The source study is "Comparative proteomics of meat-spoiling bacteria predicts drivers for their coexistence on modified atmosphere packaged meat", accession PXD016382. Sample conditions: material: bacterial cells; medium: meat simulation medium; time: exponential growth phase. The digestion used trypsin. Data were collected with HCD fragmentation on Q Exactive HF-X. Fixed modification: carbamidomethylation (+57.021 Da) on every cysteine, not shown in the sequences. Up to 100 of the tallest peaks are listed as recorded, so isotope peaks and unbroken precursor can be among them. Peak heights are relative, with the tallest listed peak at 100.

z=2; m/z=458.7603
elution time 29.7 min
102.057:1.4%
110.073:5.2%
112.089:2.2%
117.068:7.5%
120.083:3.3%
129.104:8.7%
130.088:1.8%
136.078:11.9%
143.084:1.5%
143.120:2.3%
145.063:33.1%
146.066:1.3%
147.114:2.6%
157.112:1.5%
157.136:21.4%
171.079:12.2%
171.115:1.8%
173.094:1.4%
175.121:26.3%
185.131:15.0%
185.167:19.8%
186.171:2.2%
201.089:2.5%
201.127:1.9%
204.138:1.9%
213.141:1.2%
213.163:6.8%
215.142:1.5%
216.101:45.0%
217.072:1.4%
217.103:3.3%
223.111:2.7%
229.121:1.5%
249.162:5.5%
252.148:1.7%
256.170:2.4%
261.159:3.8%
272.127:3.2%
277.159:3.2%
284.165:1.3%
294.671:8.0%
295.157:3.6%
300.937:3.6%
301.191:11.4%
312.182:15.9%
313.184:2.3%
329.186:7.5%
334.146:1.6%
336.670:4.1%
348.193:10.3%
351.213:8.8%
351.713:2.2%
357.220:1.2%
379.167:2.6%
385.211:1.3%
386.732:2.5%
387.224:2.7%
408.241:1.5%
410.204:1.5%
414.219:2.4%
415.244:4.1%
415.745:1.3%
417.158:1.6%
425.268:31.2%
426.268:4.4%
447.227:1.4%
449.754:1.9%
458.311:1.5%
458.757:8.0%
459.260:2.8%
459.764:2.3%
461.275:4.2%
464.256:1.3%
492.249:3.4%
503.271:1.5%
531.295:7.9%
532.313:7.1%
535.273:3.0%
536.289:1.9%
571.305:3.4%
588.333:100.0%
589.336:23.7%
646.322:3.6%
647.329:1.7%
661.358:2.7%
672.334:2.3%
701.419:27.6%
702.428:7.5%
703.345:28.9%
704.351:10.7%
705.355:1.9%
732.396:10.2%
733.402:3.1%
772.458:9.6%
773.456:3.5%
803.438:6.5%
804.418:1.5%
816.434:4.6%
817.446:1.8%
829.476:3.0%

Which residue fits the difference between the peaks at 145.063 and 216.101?
The observed gap, 71.038, agrees with the residue mass of alanine (A), 71.037.

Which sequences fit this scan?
{"SGAIYIHR": "99%"}

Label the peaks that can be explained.
imm H = 110.073, imm R-NH3 = 112.089, a2 = 117.068, imm Y = 136.078, b2 = 145.063, b2 13C = 146.066, y1-H2O = 157.112, AI-CO internal = 157.136, y1 = 175.121, AI internal = 185.131, b3 = 216.101, b3 13C = 217.103, IY-CO internal = 249.162, IY internal = 277.159, y4²⁺ = 294.671, y2-NH3 = 295.157, a4 = 301.191, y2 = 312.182, y2 13C = 313.184, b4 = 329.186, y5²⁺ = 351.213, y5²⁺ 13C = 351.713, y6²⁺ = 386.732, y3-NH3 = 408.241, YIH internal = 414.219, y7²⁺ = 415.244, y7²⁺ 13C = 415.745, y3 = 425.268, y3 13C = 426.268, parent-H2O²⁺ = 449.754, parent²⁺ = 458.757, parent²⁺ 13C = 459.260, parent²⁺ 13C2 = 459.764, a5 = 464.256, b5 = 492.249, y4-NH3 = 571.305, y4 = 588.333, y4 13C = 589.336, y5 = 701.419, y5 13C = 702.428, y6 = 772.458, y6 13C = 773.456, y7 = 829.476

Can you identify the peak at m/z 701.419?
m/z 701.419 is due to y5, that is, the last 5 residues (IYIHR), charge 1+.

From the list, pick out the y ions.
y1, y2, y3, y4, y5, y6 and y7.

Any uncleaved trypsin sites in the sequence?
No, none.